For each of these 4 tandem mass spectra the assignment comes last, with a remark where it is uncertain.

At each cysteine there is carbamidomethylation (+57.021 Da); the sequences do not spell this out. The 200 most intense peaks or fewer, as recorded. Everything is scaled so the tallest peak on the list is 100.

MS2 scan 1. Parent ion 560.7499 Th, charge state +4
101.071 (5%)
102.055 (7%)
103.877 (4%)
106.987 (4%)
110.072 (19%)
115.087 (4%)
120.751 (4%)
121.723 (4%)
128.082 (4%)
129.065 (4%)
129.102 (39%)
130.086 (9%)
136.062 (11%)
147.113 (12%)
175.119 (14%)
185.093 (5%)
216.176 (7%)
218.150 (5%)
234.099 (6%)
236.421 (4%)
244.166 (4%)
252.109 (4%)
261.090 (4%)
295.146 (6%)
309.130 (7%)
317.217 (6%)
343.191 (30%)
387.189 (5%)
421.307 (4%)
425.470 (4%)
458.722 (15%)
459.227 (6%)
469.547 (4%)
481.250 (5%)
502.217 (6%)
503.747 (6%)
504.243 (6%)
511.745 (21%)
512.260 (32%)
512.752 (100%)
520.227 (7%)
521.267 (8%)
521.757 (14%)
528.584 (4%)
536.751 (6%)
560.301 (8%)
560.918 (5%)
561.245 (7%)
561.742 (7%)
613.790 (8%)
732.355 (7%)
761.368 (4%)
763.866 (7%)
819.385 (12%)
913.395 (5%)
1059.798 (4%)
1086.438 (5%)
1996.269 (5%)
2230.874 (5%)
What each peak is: nothing assigned
Candidate peptides: no confident match

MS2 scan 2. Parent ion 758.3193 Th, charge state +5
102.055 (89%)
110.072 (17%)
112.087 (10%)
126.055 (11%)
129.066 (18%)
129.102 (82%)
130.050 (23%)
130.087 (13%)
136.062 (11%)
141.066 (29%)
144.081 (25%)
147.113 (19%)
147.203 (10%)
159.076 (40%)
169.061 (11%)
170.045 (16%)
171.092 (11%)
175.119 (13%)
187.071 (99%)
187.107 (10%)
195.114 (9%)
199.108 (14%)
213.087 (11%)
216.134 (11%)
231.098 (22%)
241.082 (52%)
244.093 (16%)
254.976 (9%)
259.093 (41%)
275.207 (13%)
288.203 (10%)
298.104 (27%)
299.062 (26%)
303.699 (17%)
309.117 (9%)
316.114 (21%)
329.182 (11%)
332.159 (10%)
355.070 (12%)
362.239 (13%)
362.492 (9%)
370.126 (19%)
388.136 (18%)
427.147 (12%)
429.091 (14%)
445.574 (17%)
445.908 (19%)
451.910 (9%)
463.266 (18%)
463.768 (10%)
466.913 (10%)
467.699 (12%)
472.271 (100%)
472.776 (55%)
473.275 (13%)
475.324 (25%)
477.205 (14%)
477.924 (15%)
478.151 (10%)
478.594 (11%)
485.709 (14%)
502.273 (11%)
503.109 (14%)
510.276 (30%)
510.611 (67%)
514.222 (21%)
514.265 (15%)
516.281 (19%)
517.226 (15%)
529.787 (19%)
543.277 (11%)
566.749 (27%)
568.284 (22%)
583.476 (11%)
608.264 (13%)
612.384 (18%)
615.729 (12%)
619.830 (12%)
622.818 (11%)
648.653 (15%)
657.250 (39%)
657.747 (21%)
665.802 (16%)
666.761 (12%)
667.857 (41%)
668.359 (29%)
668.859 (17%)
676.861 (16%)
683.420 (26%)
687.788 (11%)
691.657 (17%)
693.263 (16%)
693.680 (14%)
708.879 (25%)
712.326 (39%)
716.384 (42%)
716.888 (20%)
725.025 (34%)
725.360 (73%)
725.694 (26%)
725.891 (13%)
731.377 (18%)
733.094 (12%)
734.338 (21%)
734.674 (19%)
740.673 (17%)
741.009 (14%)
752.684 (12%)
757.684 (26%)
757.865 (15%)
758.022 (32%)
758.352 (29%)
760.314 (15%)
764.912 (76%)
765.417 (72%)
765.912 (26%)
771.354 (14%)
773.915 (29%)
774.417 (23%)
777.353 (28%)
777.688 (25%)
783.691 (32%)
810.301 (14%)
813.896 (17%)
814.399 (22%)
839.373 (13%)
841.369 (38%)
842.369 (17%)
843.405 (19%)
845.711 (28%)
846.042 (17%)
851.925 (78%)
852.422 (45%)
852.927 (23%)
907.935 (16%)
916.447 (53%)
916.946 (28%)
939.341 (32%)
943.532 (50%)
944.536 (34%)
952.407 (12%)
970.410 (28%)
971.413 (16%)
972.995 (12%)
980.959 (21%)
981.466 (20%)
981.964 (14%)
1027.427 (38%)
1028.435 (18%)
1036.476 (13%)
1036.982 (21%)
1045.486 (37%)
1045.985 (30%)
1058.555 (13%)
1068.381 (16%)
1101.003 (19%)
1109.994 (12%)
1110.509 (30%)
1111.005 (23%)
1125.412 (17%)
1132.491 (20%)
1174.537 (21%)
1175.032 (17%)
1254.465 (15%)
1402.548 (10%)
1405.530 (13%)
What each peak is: 147.113 -> y(1), 275.207 -> y(2), 362.239 -> y(3), 475.324 -> y(4), 612.384 -> y(5), 683.420 -> y(6), 943.532 -> y(8), 472.271 -> y(8)++, 1058.555 -> y(9), 529.787 -> y(9)++, 622.818 -> y(11)++, 851.925 -> y(16)++, 568.284 -> y(16)+++, 916.447 -> y(17)++, 980.959 -> y(18)++, 1045.486 -> y(19)++, 1109.994 -> y(20)++, 1174.537 -> y(21)++, 329.182 -> b(3), 514.265 -> b(5), 810.301 -> b(7), 939.341 -> b(8), 1068.381 -> b(9), 1125.412 -> b(10), 1254.465 -> b(11), 129.102 -> y(1)-H2O, 130.087 -> y(1)-NH3, 463.266 -> y(8)-H2O++, 814.399 -> y(15)-H2O++, 843.405 -> y(16)-NH3++, 907.935 -> y(17)-NH3++, 1036.982 -> y(19)-NH3++, 1101.003 -> y(20)-H2O++, 712.326 -> b(7)-H3PO4, 841.369 -> b(8)-H3PO4, 970.410 -> b(9)-H3PO4, 485.709 -> b(9)-H3PO4++, 1027.427 -> b(10)-H3PO4, 514.222 -> b(10)-H3PO4++, 244.093 -> internal GEG, 298.104 -> internal EEG-H2O, 316.114 -> internal EEG, 332.159 -> internal PYA, 370.126 -> internal EEE-H2O, 388.136 -> internal EEE, 102.055 -> E immonium, 110.072 -> H immonium, 463.768 -> y(8)-H2O++ iso1, 472.776 -> y(8)++ iso1, 473.275 -> y(8)++ iso2, 842.369 -> b(8)-H3PO4 iso1, 852.422 -> y(16)++ iso1, 852.927 -> y(16)++ iso2, 916.946 -> y(17)++ iso1, 944.536 -> y(8) iso1, 971.413 -> b(9)-H3PO4 iso1, 981.466 -> y(18)++ iso1, 981.964 -> y(18)++ iso2, 1028.435 -> b(10)-H3PO4 iso1, 1045.985 -> y(19)++ iso1, 1110.509 -> y(20)++ iso1, 1111.005 -> y(20)++ iso2, 1175.032 -> y(21)++ iso1
Candidate peptides: {"KAEQGS[+79.9663]EEEGEGEEEEEEGGESKADDPYAHLSKK": 0.99}

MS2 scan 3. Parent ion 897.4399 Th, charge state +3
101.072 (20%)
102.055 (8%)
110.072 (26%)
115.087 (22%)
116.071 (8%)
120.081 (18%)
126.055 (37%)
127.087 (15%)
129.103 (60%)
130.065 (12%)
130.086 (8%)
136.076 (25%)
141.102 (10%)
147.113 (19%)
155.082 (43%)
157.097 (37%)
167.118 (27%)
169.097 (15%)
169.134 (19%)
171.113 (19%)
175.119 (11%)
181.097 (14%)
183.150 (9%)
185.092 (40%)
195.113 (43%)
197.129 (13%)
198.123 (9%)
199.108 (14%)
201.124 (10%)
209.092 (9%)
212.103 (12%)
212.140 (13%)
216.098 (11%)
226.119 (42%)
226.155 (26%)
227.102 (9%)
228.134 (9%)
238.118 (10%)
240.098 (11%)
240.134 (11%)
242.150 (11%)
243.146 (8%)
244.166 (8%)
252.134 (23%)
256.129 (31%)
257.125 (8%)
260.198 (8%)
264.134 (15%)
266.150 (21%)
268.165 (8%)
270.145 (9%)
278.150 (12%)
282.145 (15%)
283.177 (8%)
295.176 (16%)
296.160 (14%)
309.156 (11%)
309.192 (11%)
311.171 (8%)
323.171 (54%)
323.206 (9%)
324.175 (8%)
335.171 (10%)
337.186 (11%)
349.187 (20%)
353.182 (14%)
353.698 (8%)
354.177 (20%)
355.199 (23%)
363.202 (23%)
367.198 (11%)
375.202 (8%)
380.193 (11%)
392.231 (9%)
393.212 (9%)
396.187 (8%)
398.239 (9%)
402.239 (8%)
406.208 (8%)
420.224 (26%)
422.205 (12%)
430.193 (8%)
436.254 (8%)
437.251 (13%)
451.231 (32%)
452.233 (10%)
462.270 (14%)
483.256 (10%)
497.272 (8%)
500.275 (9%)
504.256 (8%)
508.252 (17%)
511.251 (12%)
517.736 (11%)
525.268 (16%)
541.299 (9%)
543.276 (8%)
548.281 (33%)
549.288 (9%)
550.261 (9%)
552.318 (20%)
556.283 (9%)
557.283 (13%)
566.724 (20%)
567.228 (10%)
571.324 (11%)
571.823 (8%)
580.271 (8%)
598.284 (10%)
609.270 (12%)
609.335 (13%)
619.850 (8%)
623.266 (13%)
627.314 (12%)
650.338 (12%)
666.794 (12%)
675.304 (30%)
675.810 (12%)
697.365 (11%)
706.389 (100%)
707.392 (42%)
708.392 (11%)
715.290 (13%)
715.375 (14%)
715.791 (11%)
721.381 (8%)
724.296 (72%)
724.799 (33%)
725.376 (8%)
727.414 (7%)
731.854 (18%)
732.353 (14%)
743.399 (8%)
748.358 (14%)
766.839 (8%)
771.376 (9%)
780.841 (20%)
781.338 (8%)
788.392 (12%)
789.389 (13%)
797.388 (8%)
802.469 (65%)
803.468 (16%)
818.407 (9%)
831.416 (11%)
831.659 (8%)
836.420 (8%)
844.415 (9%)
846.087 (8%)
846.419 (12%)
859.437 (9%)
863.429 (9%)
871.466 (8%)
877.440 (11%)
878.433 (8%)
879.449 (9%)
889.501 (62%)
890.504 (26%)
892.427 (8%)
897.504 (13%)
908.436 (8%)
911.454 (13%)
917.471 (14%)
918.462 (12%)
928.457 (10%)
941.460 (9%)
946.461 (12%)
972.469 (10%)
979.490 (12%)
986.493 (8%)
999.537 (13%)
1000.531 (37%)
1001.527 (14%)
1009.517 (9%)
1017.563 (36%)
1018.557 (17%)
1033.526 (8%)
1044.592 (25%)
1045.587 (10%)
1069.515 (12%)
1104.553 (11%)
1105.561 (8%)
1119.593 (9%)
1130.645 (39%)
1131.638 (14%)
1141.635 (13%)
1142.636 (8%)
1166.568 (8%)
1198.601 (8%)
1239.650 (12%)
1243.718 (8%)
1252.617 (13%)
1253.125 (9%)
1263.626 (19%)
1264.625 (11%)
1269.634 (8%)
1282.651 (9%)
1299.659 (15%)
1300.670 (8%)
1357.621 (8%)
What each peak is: nothing assigned
Candidate peptides: no peptide assigned

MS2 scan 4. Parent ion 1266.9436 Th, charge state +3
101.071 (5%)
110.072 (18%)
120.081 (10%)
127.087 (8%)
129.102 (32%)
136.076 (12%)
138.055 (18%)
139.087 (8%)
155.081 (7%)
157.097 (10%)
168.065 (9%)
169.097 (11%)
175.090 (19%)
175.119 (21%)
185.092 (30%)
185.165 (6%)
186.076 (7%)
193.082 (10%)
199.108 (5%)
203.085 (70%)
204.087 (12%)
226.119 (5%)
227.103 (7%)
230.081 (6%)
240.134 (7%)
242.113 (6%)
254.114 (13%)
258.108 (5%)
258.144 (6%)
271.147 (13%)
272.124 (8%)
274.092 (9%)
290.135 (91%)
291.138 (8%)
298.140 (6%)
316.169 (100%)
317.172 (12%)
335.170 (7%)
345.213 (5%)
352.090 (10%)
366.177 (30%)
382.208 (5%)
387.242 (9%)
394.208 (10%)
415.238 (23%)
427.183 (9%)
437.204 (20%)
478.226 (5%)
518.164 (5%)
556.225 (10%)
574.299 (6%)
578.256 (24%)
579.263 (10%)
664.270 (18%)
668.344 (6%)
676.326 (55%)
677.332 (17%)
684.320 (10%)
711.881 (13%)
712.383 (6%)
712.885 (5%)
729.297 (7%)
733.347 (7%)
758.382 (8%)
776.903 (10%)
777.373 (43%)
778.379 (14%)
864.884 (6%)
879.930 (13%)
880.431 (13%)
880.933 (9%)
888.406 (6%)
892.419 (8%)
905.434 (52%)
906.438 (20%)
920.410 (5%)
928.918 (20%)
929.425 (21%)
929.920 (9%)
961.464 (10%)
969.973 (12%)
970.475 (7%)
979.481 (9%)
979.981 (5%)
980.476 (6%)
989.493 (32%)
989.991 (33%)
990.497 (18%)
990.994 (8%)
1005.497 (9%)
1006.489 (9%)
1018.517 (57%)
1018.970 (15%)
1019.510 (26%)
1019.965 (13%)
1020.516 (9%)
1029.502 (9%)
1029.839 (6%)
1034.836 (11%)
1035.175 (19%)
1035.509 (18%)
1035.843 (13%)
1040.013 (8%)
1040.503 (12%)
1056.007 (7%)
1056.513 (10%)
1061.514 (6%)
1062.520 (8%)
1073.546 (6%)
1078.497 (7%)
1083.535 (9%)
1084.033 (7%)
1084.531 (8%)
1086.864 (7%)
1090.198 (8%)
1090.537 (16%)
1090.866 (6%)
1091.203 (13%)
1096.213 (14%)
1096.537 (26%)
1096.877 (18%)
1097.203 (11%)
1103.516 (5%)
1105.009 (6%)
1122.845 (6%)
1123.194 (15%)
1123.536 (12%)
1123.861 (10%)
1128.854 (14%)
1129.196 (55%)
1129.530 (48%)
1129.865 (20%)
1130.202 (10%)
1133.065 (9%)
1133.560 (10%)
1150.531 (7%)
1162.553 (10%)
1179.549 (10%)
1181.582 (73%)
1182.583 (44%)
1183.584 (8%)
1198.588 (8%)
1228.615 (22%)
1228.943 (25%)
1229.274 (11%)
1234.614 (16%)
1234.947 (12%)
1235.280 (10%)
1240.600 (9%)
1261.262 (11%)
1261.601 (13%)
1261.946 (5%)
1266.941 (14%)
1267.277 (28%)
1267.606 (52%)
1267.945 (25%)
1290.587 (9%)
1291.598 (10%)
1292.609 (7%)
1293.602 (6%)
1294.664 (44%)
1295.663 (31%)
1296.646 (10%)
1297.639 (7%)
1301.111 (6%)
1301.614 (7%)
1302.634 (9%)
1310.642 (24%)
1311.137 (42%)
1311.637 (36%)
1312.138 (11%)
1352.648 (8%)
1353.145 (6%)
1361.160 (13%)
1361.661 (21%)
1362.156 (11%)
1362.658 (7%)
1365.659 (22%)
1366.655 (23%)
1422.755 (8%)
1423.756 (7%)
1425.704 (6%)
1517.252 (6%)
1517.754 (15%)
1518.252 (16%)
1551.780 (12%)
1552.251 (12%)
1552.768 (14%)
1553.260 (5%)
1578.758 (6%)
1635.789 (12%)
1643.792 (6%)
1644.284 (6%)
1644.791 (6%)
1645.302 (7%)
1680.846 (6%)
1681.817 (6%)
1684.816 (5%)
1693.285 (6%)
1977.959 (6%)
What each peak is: 175.119 -> y(1), 478.226 -> y(4), 676.326 -> y(6), 777.373 -> y(7), 905.434 -> y(8), 1018.517 -> y(9), 1181.582 -> y(10), 1294.664 -> y(11), 1422.755 -> y(12), 711.881 -> y(12)++, 1680.846 -> y(14), 989.493 -> y(17)++, 1040.013 -> y(18)++, 1083.535 -> y(19)++, 1133.065 -> y(20)++, 1310.642 -> y(23)++, 1361.160 -> y(24)++, 1517.252 -> y(27)++, 203.085 -> b(2), 316.169 -> b(3), 415.238 -> b(4), 1078.497 -> b(10), 1179.549 -> b(11), 888.406 -> y(8)-NH3, 1352.648 -> y(24)-NH3++, 1643.792 -> y(30)-H3PO4++, 668.344 -> b(7)-H3PO4, 1301.111 -> b(24)-NH3++, 175.090 -> a(2), 387.242 -> a(4), 1261.262 -> parent-NH3+++, 1266.941 -> parent+++, 157.097 -> internal PS-CO, 169.097 -> internal PA, 185.092 -> internal PS, 199.108 -> internal TP, 227.103 -> internal PE, 240.134 -> internal EK-H2O, 258.144 -> internal EK, 298.140 -> internal PAE, 352.090 -> internal PSS[+79.9663], 427.183 -> internal PAEE, 556.225 -> internal PAEEE, 664.270 -> internal PSS[+79.9663]PSK, 684.320 -> internal PAEEEK, 101.071 -> Q immonium, 136.076 -> Y immonium, 204.087 -> b(2) iso1, 317.172 -> b(3) iso1, 677.332 -> y(6) iso1, 712.383 -> y(12)++ iso1, 712.885 -> y(12)++ iso2, 778.379 -> y(7) iso1, 906.438 -> y(8) iso1, 989.991 -> y(17)++ iso1, 990.497 -> y(17)++ iso2, 990.994 -> y(17)++ iso3, 1019.510 -> y(9) iso1, 1020.516 -> y(9) iso2, 1040.503 -> y(18)++ iso1, 1084.033 -> y(19)++ iso1, 1084.531 -> y(19)++ iso2, 1133.560 -> y(20)++ iso1, 1182.583 -> y(10) iso1, 1183.584 -> y(10) iso2, 1261.601 -> parent-NH3+++ iso1, 1261.946 -> parent-NH3+++ iso2, 1267.277 -> parent+++ iso1, 1267.606 -> parent+++ iso2, 1267.945 -> parent+++ iso3, 1295.663 -> y(11) iso1, 1296.646 -> y(11) iso2, 1297.639 -> y(11) iso3, 1301.614 -> b(24)-NH3++ iso1, 1311.137 -> y(23)++ iso1, 1311.637 -> y(23)++ iso2, 1312.138 -> y(23)++ iso3, 1353.145 -> y(24)-NH3++ iso1, 1361.661 -> y(24)++ iso1, 1362.156 -> y(24)++ iso2, 1362.658 -> y(24)++ iso3, 1423.756 -> y(12) iso1, 1517.754 -> y(27)++ iso1, 1518.252 -> y(27)++ iso2, 1644.284 -> y(30)-H3PO4++ iso1, 1644.791 -> y(30)-H3PO4++ iso2, 1645.302 -> y(30)-H3PO4++ iso3
Candidate peptides: {"AMIVPSS[+79.9663]PSKTPEEVSTPAEEEKLYLQTPTSSER": 0.75, "AMIVPS[+79.9663]SPSKTPEEVSTPAEEEKLYLQTPTSSER": 0.20}

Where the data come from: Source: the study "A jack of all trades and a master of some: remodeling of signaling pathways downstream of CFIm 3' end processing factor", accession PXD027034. Sampled organism(s): Homo sapiens. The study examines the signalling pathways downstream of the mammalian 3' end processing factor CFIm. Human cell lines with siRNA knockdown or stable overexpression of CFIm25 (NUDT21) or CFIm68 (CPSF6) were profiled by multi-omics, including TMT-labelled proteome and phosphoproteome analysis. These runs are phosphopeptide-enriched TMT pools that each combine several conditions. Instrument of acquisition: Q Exactive HF.